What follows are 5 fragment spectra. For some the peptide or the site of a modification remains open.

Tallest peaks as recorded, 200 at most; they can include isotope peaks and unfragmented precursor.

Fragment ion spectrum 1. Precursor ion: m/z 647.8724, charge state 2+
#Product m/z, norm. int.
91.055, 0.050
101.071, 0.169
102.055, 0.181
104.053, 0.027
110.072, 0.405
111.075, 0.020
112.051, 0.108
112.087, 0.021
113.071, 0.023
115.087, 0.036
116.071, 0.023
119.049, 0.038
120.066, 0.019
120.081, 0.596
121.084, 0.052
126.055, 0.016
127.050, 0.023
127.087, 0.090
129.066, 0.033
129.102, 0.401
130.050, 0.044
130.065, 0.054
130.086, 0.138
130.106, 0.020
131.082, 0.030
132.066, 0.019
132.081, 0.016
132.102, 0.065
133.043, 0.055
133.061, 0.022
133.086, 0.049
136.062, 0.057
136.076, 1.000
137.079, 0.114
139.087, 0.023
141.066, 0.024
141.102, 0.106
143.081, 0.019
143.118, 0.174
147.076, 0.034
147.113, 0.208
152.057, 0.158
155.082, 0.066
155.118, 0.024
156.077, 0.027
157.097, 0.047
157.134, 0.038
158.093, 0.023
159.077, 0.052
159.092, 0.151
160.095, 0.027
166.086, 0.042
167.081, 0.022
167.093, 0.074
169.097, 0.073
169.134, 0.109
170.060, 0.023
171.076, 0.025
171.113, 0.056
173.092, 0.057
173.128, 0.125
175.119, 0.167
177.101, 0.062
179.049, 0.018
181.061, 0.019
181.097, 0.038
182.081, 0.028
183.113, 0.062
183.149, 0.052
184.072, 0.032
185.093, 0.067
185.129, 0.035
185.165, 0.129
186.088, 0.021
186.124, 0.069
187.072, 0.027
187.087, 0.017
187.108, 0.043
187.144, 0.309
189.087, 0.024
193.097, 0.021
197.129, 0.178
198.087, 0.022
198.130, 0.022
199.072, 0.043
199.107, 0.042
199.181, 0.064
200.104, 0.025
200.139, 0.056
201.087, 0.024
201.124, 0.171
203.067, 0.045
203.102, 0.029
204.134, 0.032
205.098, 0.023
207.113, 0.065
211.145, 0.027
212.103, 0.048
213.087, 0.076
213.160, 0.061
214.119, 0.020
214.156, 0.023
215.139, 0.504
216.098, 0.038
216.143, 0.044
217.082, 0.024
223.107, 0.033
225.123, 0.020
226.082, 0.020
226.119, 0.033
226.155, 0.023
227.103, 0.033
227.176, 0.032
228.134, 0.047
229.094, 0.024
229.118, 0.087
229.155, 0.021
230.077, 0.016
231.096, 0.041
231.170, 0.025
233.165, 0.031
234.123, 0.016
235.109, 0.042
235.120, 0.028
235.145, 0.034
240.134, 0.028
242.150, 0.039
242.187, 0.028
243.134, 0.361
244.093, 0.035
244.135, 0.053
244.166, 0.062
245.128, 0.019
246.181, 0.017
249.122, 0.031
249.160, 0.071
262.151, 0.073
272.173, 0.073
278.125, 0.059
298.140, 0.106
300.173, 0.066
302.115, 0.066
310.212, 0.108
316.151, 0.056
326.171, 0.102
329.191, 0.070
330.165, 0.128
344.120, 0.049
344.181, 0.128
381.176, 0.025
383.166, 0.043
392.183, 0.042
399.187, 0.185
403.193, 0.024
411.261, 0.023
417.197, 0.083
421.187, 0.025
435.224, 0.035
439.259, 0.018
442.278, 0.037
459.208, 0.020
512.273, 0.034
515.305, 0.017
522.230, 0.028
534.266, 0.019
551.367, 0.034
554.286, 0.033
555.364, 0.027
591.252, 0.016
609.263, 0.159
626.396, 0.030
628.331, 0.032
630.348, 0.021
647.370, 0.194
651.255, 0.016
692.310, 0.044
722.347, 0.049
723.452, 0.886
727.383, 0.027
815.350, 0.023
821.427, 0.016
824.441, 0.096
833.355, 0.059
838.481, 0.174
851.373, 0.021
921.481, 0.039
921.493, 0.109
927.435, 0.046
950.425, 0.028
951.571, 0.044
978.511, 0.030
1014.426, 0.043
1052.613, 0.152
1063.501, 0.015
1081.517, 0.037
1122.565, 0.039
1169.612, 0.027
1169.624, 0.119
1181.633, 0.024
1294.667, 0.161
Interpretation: IETLDPALIRPG (0.99)
Assignments:
m/z 102.055: immonium E
m/z 112.087: immonium R-NH3
m/z 155.082: y2-H2O
m/z 173.092: y2
m/z 215.139: a2
m/z 216.143: a2 isotope
m/z 225.123: b2-H2O
m/z 243.134: b2
m/z 244.135: b2 isotope
m/z 326.171: b3-H2O
m/z 329.191: y3
m/z 330.165: int(TLD)
m/z 344.181: b3
m/z 439.259: b4-H2O
m/z 442.278: y4
m/z 459.208: int(ETLD)
m/z 551.367: int(PALIR)
m/z 554.286: b5-H2O
m/z 555.364: y5
m/z 626.396: y6
m/z 723.452: y7
m/z 838.481: y8
m/z 951.571: y9
m/z 1052.613: y10

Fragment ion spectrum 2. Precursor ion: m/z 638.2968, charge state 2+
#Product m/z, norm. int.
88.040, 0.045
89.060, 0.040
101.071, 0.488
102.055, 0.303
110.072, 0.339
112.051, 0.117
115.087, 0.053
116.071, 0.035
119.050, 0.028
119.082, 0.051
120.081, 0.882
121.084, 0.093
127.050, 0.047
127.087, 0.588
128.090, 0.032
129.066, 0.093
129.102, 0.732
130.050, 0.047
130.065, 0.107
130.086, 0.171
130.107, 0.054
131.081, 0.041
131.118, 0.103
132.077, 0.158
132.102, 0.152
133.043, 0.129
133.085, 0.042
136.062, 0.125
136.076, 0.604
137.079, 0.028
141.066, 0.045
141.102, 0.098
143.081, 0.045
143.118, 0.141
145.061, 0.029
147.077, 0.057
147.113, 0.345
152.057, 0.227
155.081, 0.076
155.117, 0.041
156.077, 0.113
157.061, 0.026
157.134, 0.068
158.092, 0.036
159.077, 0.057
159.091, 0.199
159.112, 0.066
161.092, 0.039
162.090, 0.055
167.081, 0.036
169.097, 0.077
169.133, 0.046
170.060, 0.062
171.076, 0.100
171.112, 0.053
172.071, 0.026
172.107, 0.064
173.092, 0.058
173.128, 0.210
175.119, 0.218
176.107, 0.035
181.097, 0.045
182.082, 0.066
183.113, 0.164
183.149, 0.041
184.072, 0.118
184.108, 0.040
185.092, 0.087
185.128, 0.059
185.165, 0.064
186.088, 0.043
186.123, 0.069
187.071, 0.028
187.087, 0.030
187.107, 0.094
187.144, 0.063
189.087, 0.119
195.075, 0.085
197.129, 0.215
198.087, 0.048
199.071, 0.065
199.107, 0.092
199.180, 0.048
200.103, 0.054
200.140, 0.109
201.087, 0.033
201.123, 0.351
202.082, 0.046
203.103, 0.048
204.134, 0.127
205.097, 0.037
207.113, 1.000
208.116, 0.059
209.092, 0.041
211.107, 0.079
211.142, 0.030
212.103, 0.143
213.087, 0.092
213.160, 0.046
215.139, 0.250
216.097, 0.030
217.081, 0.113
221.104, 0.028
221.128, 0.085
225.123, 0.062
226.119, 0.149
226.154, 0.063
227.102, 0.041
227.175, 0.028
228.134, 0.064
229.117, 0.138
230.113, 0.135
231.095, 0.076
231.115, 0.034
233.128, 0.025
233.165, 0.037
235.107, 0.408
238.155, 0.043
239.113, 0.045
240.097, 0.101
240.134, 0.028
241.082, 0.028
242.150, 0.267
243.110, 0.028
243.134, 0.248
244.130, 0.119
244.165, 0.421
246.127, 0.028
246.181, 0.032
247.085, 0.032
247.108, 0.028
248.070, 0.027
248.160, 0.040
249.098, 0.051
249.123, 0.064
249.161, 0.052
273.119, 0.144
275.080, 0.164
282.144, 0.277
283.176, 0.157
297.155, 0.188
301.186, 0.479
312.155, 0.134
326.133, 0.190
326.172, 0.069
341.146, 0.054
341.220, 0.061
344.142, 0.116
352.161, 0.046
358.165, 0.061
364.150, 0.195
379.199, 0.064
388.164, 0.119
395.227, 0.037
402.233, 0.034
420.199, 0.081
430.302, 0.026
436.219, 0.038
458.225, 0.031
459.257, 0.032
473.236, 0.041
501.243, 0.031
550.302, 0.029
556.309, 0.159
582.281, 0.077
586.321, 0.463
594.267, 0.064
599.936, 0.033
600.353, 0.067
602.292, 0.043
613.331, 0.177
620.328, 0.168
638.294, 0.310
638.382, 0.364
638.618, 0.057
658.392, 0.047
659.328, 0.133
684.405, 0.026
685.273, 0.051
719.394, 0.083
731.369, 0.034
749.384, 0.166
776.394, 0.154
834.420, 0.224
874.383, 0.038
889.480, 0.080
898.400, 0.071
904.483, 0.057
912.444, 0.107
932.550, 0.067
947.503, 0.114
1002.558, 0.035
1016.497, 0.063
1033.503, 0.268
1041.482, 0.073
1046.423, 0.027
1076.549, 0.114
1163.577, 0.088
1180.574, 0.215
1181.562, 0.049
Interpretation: SFEYYPSTPGK (0.99)
Assignments:
m/z 102.055: immonium E
m/z 120.081: immonium F
m/z 121.084: immonium F isotope
m/z 129.102: y1-H2O
m/z 130.086: y1-NH3
m/z 136.076: immonium Y
m/z 137.079: immonium Y isotope
m/z 147.113: y1
m/z 186.123: y2-H2O
m/z 187.107: y2-NH3
m/z 204.134: y2
m/z 207.113: a2
m/z 208.116: a2 isotope
m/z 235.107: b2
m/z 283.176: y3-H2O
m/z 301.186: y3
m/z 364.150: b3
m/z 402.233: y4
m/z 586.321: y6
m/z 638.294: precursor^2+
m/z 731.369: y7-H2O
m/z 749.384: y7
m/z 912.444: y8
m/z 1041.482: y9

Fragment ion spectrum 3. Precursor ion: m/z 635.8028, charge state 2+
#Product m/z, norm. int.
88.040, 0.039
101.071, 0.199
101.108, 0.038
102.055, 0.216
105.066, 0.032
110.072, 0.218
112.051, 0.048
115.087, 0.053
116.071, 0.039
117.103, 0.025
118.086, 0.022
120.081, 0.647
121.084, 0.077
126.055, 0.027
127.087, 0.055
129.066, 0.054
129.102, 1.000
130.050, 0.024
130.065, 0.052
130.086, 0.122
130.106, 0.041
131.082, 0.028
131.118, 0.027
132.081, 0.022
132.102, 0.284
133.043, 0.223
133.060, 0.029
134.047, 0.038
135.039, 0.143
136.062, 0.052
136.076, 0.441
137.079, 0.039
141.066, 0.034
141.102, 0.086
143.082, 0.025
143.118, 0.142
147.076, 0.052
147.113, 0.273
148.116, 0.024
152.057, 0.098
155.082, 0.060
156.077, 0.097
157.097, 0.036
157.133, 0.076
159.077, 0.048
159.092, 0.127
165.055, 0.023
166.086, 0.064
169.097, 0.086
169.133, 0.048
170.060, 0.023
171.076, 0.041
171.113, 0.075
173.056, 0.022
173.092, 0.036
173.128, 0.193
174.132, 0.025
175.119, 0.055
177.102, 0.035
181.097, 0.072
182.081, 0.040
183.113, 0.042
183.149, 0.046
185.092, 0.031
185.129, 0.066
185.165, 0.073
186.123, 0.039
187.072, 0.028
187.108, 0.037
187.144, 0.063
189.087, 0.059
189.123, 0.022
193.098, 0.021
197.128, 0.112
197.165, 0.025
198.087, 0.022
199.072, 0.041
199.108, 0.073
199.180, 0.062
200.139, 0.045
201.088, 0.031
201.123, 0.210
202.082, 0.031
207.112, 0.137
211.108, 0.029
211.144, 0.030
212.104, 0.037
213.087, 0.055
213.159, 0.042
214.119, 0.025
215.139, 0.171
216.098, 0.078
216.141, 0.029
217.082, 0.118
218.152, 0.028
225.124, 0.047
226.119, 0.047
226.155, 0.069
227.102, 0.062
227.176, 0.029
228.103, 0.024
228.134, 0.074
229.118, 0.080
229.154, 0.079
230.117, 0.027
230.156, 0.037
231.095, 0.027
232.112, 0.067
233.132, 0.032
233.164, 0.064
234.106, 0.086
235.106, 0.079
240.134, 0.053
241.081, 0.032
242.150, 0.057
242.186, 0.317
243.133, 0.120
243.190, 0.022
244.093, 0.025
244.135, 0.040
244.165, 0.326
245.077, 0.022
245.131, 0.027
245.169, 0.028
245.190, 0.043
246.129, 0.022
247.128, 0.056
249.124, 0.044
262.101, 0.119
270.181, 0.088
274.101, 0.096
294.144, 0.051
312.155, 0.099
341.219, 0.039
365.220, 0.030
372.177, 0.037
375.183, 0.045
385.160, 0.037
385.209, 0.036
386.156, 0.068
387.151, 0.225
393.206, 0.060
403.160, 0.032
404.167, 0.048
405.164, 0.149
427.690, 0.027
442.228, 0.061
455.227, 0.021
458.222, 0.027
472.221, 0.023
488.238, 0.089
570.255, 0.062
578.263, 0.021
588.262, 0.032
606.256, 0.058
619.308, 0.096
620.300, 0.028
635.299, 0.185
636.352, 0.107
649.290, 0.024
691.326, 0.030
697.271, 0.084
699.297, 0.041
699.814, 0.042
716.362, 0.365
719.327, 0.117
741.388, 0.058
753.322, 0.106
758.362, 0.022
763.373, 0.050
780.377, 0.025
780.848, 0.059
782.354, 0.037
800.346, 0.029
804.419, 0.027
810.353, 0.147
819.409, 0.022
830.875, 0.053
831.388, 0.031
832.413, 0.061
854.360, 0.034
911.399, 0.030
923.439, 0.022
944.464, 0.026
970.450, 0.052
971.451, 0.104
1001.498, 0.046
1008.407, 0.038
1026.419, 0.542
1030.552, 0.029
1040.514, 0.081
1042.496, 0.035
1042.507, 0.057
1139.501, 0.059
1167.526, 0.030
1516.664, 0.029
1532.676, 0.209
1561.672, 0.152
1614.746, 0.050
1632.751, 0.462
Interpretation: KTSC[Carbamidomethyl]EFTGDIL (0.50); something unlisted (0.50)
Assignments:
m/z 88.040: immonium D
m/z 101.108: a1
m/z 102.055: immonium E
m/z 120.081: immonium F
m/z 121.084: immonium F isotope
m/z 132.102: y1
m/z 133.043: immonium C(cam)
m/z 134.047: immonium C(cam) isotope
m/z 227.176: y2-H2O
m/z 427.690: b7^2+
m/z 570.255: b10^2+
m/z 578.263: a5
m/z 606.256: b5
m/z 753.322: b6
m/z 911.399: b8
m/z 1008.407: b9-H2O
m/z 1026.419: b9
m/z 1139.501: b10

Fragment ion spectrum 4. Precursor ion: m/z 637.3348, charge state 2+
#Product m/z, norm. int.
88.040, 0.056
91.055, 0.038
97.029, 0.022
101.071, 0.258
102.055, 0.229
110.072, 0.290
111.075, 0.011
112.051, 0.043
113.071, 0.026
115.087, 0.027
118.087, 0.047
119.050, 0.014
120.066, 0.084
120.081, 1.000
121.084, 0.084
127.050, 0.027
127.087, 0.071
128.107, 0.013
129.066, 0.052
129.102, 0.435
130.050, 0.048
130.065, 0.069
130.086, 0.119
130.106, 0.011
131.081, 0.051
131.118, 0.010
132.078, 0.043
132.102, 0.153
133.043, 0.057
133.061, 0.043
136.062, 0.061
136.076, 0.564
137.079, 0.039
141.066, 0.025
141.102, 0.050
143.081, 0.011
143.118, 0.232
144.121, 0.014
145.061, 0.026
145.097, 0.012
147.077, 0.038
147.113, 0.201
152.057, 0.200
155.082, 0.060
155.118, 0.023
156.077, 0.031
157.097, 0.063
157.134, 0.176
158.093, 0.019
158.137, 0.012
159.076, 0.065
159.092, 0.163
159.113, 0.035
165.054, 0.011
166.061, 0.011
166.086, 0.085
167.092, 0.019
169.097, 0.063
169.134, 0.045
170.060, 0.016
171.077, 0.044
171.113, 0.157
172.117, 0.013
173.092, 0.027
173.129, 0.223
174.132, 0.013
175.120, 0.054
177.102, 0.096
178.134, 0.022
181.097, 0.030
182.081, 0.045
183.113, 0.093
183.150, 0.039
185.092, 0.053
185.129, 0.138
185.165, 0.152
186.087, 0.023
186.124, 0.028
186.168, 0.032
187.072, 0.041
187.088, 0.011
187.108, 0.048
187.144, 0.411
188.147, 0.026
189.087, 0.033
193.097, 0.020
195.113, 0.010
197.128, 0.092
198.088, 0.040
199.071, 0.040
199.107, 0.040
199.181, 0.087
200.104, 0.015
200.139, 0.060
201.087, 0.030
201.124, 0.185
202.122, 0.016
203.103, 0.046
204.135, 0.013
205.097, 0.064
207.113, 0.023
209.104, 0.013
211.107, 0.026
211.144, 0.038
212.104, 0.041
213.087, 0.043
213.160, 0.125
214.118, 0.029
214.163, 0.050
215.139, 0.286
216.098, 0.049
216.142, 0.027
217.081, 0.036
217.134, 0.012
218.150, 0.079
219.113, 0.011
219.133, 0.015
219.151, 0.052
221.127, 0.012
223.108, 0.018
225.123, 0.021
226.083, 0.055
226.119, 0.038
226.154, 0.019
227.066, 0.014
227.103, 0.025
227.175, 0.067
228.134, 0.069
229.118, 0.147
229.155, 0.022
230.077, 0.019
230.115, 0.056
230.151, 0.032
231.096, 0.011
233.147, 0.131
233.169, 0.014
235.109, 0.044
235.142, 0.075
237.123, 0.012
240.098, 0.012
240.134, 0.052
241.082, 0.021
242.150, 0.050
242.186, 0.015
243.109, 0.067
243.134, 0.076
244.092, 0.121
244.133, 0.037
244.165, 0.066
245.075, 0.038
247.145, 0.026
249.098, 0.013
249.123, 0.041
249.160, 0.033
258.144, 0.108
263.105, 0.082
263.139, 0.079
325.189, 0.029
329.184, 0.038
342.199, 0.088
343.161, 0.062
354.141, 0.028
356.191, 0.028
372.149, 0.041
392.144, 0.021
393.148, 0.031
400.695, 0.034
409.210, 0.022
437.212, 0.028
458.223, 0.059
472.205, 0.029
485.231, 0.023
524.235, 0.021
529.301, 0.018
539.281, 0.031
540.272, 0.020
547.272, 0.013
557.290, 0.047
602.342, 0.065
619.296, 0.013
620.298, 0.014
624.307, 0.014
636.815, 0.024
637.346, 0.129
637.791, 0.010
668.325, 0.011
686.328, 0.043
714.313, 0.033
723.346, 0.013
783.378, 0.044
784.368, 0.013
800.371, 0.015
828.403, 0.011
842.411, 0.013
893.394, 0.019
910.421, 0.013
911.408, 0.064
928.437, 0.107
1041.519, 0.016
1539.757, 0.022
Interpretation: TINEVENQILT (0.90)
Assignments:
m/z 101.071: immonium Q
m/z 102.055: y1-H2O
m/z 120.066: y1
m/z 187.144: a2
m/z 188.147: a2 isotope
m/z 197.128: b2-H2O
m/z 215.139: b2
m/z 216.142: b2 isotope
m/z 233.147: y2
m/z 329.184: b3
m/z 458.223: b4
m/z 539.281: b5-H2O
m/z 540.272: b5-NH3
m/z 557.290: b5
m/z 668.325: b6-H2O
m/z 686.328: b6
m/z 800.371: b7
m/z 910.421: b8-H2O
m/z 911.408: b8-NH3
m/z 928.437: b8
m/z 1041.519: b9

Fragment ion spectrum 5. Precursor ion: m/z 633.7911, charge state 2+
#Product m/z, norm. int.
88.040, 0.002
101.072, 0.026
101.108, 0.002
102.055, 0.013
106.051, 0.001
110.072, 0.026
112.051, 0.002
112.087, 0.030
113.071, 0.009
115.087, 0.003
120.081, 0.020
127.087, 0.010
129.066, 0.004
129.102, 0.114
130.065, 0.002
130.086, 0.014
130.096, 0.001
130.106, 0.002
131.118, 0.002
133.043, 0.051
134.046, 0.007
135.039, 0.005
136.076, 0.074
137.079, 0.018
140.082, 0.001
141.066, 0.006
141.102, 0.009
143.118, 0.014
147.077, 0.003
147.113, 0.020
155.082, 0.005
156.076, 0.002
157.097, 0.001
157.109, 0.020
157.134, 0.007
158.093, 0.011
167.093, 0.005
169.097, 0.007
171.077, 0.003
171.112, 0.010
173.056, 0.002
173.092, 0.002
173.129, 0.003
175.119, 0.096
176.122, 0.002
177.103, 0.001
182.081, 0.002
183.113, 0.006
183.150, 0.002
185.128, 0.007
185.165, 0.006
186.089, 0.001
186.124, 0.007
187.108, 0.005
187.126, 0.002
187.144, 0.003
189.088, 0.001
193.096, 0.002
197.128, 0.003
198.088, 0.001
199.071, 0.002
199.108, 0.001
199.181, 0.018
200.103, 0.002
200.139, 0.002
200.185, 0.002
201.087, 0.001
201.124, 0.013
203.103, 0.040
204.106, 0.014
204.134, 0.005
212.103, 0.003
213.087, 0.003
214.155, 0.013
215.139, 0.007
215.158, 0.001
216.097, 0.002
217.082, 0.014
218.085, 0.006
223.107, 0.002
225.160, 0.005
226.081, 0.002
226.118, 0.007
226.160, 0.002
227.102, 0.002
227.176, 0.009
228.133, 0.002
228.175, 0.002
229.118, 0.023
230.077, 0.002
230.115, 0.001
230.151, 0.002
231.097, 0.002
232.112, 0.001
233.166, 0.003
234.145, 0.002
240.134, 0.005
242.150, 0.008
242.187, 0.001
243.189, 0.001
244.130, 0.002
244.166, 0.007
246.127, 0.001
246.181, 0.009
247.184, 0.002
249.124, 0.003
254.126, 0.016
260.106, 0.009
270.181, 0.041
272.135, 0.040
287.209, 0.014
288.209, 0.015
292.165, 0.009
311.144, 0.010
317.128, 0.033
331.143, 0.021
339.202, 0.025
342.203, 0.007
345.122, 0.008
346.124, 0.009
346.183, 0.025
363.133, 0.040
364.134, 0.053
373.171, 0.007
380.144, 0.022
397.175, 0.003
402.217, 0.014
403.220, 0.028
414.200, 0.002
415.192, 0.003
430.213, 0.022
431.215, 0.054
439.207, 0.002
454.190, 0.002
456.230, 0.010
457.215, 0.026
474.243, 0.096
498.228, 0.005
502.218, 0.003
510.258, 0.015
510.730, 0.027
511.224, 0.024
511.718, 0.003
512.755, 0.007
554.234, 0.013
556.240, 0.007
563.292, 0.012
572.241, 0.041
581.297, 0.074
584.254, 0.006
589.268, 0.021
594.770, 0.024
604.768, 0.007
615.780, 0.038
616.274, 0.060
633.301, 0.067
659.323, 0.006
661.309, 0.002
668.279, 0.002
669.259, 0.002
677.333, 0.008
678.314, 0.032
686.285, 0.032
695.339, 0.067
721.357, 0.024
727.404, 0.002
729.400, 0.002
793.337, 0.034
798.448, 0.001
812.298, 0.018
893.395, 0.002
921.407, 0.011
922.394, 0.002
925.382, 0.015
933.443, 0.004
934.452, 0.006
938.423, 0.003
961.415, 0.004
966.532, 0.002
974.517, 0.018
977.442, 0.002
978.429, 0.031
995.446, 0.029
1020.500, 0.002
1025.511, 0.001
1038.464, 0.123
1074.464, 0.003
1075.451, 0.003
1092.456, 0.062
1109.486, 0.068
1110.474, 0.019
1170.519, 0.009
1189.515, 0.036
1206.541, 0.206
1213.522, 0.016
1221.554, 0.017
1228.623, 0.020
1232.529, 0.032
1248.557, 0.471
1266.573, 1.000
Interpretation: unassigned

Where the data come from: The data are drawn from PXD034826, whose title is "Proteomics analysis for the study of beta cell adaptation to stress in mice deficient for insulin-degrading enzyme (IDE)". This one is from Mus musculus. The study asks how deficiency of insulin-degrading enzyme (IDE) affects protein homeostasis and the unfolded protein response in pancreatic beta cells. Islets from three IDE knockout and three wild-type non-obese diabetic (NOD) mice were compared by label-free proteomics, each sample injected three times. The protein sample was treated with trypsin for digestion. The mass spectrometer used for acquisition was timsTOF. These are deconvoluted peaks, so an ion of higher charge, the precursor included, can appear at its 1+ m/z.